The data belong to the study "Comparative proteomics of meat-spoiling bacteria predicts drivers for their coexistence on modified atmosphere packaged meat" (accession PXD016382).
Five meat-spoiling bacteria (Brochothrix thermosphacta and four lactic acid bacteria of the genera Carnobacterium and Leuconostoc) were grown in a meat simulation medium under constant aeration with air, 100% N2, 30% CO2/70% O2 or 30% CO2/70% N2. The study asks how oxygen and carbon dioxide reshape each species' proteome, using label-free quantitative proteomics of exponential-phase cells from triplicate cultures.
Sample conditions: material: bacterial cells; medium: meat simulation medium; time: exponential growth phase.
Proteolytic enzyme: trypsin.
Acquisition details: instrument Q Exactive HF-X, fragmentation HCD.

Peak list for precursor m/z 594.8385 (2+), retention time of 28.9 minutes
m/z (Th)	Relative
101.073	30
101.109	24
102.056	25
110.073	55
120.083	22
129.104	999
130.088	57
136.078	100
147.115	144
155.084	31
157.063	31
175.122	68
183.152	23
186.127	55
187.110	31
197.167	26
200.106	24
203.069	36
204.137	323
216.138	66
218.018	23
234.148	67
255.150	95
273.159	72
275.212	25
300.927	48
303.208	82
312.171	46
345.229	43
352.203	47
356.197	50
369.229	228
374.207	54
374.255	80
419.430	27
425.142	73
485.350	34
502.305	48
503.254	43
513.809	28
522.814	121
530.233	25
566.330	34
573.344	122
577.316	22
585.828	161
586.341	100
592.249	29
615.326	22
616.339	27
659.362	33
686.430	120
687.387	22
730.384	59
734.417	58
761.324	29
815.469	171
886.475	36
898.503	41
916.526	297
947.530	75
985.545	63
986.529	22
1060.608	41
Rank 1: GSKTELAQAVGK
How sure: strong, 90%
Lower-ranked matches: none
Modified residues: none
Formula: C50H89N15O18
Theoretical neutral mass: 1187.6510 Da
Explained intensity: 63%
Bonds covered: 10 of 11
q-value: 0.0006
Residues the ladder does not order: Q8-A9
Peak labels: 101.073 (imm Q), 101.109 (imm K), 102.056 (imm E), 129.104 (y1-H2O), 130.088 (y1-NH3), 147.115 (y1), 186.127 (y2-H2O), 187.110 (y2-NH3), 200.106 (int. AQ), 204.137 (y2), 216.138 (int. SK), 255.150 (b3-H2O), 273.159 (b3), 303.208 (y3), 356.197 (b4-H2O), 374.207 (b4), 502.305 (y5), 503.254 (b5), 513.809 (y10-H2O^2), 522.814 (y10^2), 566.330 (y11^2), 573.344 (y6), 616.339 (b6), 686.430 (y7), 815.469 (y8), 886.475 (b9), 916.526 (y9), 985.545 (b10)